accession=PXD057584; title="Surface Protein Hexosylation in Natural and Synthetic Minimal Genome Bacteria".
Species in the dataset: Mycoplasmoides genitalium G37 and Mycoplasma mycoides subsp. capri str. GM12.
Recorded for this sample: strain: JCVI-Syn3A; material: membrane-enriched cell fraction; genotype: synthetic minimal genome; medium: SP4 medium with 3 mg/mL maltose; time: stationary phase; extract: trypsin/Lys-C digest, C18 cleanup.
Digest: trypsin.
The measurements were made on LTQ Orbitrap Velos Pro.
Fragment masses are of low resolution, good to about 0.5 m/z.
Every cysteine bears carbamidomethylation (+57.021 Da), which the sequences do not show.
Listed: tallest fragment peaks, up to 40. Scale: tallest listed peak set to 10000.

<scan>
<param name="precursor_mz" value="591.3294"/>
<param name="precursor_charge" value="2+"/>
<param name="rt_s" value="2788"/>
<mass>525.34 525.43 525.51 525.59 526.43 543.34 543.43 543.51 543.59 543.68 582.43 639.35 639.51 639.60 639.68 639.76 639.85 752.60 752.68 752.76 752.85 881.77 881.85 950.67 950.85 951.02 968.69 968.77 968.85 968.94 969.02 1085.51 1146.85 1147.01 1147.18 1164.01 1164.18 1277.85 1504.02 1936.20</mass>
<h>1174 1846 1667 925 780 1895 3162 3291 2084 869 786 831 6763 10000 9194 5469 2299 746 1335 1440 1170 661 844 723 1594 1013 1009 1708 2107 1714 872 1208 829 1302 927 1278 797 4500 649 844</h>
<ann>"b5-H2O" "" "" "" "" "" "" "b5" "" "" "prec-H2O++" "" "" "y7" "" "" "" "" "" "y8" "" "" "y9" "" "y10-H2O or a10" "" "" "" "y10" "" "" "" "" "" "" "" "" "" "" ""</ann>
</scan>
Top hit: VNSEIPAPVAGK
Confidence: strong, 90%
Other possibilities: n/a
Chemical formula: C52H88N14O17
Precursor error: -0.8 ppm
Matched intensity: 26%
Protein match: Dihydrolipoamide acetyltransferase component of pyruvate dehydrogenase complex (pdhC, A0AAE2JT52)
Protein positions: 43-54
Neutral mass: 1180.644 Da
Residues the ladder does not order: V1-N2, P6-K12